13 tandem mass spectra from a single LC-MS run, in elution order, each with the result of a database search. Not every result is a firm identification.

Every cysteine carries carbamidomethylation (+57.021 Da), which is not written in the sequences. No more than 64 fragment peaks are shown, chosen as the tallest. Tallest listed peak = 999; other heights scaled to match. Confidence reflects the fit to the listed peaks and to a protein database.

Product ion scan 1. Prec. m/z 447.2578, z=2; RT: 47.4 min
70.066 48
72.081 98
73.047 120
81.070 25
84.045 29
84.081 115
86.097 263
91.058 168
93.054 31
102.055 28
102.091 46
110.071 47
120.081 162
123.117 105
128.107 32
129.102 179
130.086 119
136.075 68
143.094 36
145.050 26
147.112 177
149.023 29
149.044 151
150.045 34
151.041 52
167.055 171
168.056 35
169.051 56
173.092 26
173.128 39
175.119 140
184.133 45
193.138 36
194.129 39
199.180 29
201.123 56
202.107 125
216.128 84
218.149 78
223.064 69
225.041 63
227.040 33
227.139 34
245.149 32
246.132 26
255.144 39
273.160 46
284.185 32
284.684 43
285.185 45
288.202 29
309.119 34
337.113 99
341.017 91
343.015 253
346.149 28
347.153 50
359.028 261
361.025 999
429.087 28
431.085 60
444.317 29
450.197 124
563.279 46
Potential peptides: {"[Delta:H(2)C(2)]-GVDPAPLAK": 0.30, "anything else": 0.70}
Matched peaks:
mz,ion
147.112,y1
218.149,y2
84.045,b1
563.279,b6
129.102,y1-H2O
130.086,y1-NH3
201.123,y2-NH3
70.066,immonium P
72.081,immonium V
84.081,immonium K-NH3
86.097,immonium L/I

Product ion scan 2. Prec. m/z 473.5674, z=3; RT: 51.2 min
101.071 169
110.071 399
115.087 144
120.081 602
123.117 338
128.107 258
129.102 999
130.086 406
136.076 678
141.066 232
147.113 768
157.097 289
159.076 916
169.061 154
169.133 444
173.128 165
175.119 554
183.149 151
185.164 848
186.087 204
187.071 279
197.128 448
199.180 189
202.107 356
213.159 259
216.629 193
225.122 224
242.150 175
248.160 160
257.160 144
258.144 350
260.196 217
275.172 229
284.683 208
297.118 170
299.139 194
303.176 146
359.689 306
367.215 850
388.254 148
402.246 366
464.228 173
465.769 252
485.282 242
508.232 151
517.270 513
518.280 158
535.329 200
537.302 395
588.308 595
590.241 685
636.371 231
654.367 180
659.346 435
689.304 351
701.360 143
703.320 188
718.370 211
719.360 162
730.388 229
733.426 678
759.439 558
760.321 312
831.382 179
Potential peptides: {"[Delta:H(2)C(2)]-RM[Oxidation]MEVAAADVQR": 0.45, "[Delta:H(2)C(2)]-RMM[Oxidation]EVAAADVQR": 0.40, "anything else": 0.15}
The doubt is over which residue is modified.
Matched peaks (first sequence):
mz,ion
175.119,y1
303.176,y2
402.246,y3
517.270,y4
588.308,y5
659.346,y6
730.388,y7
590.241,b4
689.304,b5
831.382,b7
101.071,immonium Q

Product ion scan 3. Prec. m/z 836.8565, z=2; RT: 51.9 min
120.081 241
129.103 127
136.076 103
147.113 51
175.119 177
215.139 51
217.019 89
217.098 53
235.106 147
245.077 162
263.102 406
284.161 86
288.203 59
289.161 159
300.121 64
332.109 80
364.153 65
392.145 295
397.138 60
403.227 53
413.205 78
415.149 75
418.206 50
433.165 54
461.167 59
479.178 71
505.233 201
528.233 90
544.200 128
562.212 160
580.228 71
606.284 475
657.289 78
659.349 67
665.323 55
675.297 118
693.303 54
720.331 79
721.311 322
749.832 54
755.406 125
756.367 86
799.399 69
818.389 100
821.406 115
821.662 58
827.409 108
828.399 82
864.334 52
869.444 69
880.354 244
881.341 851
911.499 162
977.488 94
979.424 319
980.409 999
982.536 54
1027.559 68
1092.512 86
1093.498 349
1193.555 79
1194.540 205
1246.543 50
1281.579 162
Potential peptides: {"FDESTIVCN[Deamidated]TSEGGR": 0.99}
Matched peaks:
mz,ion
175.119,y1
289.161,y3
418.206,y4
505.233,y5
606.284,y6
721.311,y7
881.341,y8
980.409,y9
1093.498,y10
1194.540,y11
1281.579,y12
263.102,b2
392.145,b3
479.178,b4
580.228,b5
693.303,b6
461.167,b4-H2O
562.212,b5-H2O
675.297,b6-H2O
235.106,a2
364.153,a3
215.139,int(TI)
245.077,int(DE)
332.109,int(DES)
120.081,immonium F

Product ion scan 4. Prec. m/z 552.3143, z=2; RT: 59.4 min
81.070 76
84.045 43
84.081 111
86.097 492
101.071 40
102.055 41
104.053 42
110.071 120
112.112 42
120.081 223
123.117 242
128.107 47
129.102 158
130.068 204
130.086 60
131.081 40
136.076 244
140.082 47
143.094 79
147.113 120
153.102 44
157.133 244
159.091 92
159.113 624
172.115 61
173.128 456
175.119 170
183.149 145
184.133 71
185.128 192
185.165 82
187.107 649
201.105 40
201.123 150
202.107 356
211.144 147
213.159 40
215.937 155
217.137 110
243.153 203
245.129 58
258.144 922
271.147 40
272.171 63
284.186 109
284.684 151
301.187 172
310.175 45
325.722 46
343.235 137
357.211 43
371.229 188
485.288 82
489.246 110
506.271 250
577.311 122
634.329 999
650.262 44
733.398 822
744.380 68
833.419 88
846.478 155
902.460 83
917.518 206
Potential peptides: {"SVAIVGAPFSR": 0.99}
Matched peaks:
mz,ion
175.119,y1
506.271,y4
577.311,y5
634.329,y6
733.398,y7
846.478,y8
917.518,y9
187.107,b2
258.144,b3
371.229,b4
489.246,y4-NH3
159.113,a2
343.235,a4
157.133,int(AI-CO)
185.128,int(AI)
185.165,int(IV-CO)
213.159,int(IV)
245.129,int(PF)
86.097,immonium L/I
120.081,immonium F

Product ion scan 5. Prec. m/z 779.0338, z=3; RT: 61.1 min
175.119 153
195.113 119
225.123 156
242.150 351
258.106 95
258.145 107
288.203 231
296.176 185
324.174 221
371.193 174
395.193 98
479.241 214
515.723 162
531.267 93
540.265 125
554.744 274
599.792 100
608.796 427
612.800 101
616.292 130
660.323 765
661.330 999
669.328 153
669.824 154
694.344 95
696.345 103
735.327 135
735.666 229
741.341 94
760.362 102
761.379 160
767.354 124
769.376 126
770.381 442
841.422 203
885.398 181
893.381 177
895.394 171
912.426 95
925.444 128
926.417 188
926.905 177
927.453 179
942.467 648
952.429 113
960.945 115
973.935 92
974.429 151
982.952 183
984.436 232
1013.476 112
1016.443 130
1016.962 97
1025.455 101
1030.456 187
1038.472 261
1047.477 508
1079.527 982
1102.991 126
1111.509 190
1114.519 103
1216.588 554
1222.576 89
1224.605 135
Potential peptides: {"IQEITEQLDITTSEYEKEK plus a calcium ion in place of two protons (+37.947 Da), site not determined": 0.90}
Matched peaks:
mz,ion
696.345,y5
912.426,y7
1013.476,y8
1114.519,y9
926.417,y15^2
982.952,y16^2
1047.477,y17^2
1111.509,y18^2
741.341,y18^3
242.150,b2
371.193,b3
1030.456,b17^2
258.145,y2-H2O
895.394,y7-NH3
973.935,y16-H2O^2
974.429,y16-NH3^2
1038.472,y17-H2O^2
1102.991,y18-NH3^2
225.123,b2-NH3

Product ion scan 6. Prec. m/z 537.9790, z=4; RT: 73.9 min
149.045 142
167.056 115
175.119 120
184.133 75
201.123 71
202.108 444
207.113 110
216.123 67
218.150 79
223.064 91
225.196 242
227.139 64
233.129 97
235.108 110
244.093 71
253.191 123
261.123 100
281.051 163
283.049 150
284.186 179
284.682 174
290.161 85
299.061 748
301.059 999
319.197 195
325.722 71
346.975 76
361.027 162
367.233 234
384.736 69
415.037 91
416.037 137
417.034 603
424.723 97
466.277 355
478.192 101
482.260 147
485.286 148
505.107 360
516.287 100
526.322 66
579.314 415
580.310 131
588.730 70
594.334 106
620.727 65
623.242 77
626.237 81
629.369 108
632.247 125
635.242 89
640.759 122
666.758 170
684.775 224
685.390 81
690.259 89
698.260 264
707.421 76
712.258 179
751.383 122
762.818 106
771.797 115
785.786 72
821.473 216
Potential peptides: {"YAQDFGVVEESCFPYTAK with a calcium ion in place of two protons (+37.947 Da); the site is not settled": 0.90}
Matched peaks:
mz,ion
218.150,y2
319.197,y3
482.260,y4
579.314,y5
290.161,y5^2
635.242,y10^2
684.775,y11^2
762.818,y13^2
235.108,b2
478.192,b4
201.123,y2-NH3
626.237,y10-H2O^2
207.113,a2

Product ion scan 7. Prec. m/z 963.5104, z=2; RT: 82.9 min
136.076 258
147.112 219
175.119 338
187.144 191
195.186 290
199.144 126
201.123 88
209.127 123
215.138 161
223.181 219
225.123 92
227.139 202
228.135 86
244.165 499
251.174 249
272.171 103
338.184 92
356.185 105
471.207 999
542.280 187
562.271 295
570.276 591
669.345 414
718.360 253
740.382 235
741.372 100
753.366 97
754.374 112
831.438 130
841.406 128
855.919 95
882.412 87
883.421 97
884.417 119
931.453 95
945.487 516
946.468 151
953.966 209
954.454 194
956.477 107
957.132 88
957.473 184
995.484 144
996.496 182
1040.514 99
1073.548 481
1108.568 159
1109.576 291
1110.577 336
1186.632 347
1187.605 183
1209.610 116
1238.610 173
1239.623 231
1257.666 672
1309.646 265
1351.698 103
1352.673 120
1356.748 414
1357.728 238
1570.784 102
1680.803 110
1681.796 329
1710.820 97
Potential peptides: {"[Acetyl]-IAEDVVALQNLGVSHYR": 0.90}
Matched peaks:
mz,ion
175.119,y1
338.184,y2
562.271,y4
718.360,y6
831.438,y7
945.487,y8
1073.548,y9
1186.632,y10
1257.666,y11
1356.748,y12
227.139,b2
356.185,b3
471.207,b4
570.276,b5
669.345,b6
740.382,b7
209.127,b2-H2O
199.144,a2
542.280,a5
228.135,int(NL)
136.076,immonium Y

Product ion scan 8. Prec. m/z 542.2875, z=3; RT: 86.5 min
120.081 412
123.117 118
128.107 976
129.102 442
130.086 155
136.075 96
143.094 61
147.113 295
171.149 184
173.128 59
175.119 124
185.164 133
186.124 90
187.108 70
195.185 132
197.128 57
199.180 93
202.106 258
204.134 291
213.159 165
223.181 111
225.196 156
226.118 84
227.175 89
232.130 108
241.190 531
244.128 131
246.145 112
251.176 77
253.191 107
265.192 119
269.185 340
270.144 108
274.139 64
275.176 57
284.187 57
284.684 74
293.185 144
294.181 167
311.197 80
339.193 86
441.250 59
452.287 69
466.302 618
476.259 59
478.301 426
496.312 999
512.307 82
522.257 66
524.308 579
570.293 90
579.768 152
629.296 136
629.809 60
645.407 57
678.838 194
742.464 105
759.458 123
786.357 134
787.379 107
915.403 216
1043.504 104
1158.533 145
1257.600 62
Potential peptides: {"[Acetyl]-LLVVDKETDEFFK": 0.65, "anything else": 0.35}
Matched peaks:
mz,ion
147.113,y1
294.181,y2
441.250,y3
570.293,y4
915.403,y7
1043.504,y8
522.257,y8^2
1158.533,y9
579.768,y9^2
1257.600,y10
629.296,y10^2
678.838,y11^2
269.185,b2
129.102,y1-H2O
130.086,y1-NH3
251.176,b2-H2O
128.107,a1
241.190,a2
120.081,immonium F

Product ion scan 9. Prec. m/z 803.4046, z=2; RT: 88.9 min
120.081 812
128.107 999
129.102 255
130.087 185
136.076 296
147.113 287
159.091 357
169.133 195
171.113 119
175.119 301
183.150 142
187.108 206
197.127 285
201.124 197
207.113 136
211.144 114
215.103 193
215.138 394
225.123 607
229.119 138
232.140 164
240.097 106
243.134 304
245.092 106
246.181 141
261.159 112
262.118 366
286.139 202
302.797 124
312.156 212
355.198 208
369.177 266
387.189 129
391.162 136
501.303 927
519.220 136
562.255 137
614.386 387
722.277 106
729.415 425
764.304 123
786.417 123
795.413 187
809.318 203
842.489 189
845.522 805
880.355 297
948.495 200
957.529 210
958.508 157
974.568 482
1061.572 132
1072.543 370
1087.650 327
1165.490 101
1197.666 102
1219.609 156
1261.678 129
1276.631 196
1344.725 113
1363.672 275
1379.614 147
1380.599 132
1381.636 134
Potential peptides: {"[Acetyl]-LSSGFDDIDLPSAVK": 0.85, "anything else": 0.15}
Matched peaks:
mz,ion
147.113,y1
246.181,y2
501.303,y5
614.386,y6
729.415,y7
842.489,y8
957.529,y9
1072.543,y10
1219.609,y11
1276.631,y12
1363.672,y13
243.134,b2
387.189,b4
764.304,b7
129.102,y1-H2O
130.087,y1-NH3
225.123,b2-H2O
312.156,b3-H2O
369.177,b4-H2O
128.107,a1
215.138,a2
171.113,int(AV)
183.150,int(LP-CO)
201.124,int(DI-CO)
211.144,int(LP)
229.119,int(DI)
355.198,int(PSAV)
120.081,immonium F

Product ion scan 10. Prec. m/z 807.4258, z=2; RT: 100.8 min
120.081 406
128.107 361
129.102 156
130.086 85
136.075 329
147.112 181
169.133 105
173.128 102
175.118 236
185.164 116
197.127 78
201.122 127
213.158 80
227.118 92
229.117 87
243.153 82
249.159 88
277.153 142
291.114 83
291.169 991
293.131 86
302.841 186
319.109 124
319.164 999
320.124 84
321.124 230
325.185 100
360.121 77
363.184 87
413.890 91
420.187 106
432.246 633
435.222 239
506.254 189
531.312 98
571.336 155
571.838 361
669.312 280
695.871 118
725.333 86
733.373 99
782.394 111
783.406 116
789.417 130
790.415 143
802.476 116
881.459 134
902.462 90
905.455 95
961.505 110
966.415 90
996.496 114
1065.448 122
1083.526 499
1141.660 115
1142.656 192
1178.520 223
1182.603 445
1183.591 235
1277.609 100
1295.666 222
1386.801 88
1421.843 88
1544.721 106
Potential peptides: {"[Acetyl]-LYLVSDVLYNSSAK": 0.85, "anything else": 0.15}
Matched peaks:
mz,ion
147.112,y1
506.254,y5
669.312,y6
782.394,y7
881.459,y8
996.496,y9
1083.526,y10
1182.603,y11
1295.666,y12
319.164,b2
432.246,b3
531.312,b4
733.373,b6
129.102,y1-H2O
130.086,y1-NH3
201.122,y2-NH3
128.107,a1
291.169,a2
185.164,int(LV-CO)
213.158,int(LV)
249.159,int(YL-CO)
277.153,int(YL)
136.075,immonium Y

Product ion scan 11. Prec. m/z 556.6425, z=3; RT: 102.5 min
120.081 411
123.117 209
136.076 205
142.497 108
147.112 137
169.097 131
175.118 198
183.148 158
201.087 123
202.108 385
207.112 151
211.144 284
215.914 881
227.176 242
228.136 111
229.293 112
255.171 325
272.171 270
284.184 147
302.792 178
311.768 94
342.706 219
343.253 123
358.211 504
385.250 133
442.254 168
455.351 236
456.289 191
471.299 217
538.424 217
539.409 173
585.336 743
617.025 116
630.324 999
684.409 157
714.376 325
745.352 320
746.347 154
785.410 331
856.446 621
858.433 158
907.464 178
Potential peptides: {"[Delta:H(2)C(2)]-LAFLNVQAAEEALPR": 0.85, "anything else": 0.15}
Matched peaks:
mz,ion
175.118,y1
272.171,y2
385.250,y3
456.289,y4
714.376,y6
785.410,y7
856.446,y8
211.144,b2
358.211,b3
471.299,b4
585.336,b5
684.409,b6
183.148,a2
201.087,int(AE)
120.081,immonium F

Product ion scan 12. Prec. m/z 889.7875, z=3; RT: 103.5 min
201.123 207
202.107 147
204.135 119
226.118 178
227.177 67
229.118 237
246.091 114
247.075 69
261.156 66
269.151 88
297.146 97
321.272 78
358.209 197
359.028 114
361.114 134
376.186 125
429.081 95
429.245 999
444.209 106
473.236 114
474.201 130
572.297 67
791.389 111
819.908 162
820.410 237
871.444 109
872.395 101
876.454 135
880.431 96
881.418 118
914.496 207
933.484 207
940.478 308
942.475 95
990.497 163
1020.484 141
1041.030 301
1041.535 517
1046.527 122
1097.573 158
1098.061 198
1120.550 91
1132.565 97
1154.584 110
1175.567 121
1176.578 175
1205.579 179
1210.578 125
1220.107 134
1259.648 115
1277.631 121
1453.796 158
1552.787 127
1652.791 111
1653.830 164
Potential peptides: {"IDMNLTDLLGELQRDPW[Dioxidation]PVPQGK": 0.85, "anything else": 0.15}
Matched peaks:
mz,ion
204.135,y2
429.245,y4
940.478,y8
791.389,y13^2
819.908,y14^2
876.454,y15^2
990.497,y17^2
1041.030,y18^2
1097.573,y19^2
1154.584,y20^2
1220.107,y21^2
1277.631,y22^2
229.118,b2
474.201,b4
201.123,a2
361.114,int(DMN)
444.209,int(NLTD)
820.410,y14^2 M+1
1041.535,y18^2 M+1

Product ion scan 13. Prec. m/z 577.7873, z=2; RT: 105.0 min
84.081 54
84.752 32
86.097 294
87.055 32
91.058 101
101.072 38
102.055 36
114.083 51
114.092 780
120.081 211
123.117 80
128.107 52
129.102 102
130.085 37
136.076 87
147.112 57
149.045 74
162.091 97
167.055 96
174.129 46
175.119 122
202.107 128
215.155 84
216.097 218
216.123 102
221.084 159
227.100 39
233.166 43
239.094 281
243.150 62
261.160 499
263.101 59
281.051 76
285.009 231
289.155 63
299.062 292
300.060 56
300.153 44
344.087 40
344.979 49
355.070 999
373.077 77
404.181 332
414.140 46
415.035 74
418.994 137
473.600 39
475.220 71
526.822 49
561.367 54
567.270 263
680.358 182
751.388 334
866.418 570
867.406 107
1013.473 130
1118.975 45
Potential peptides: {"[Acetyl]-VFDAIMNFR": 0.85, "anything else": 0.15}
Matched peaks:
mz,ion
175.119,y1
567.270,y4
680.358,y5
751.388,y6
866.418,y7
289.155,b2
404.181,b3
475.220,b4
114.092,a1
261.160,a2
263.101,int(FD)
300.153,int(DAI)
86.097,immonium L/I
87.055,immonium N
120.081,immonium F

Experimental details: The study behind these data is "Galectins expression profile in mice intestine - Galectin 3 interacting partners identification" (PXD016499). The analysed material came from Mus musculus. Experimental condition: strain: C57BL/6; material: jejunum enterocytes. The protein sample was treated with trypsin for digestion. Tandem mass spectra were obtained by HCD.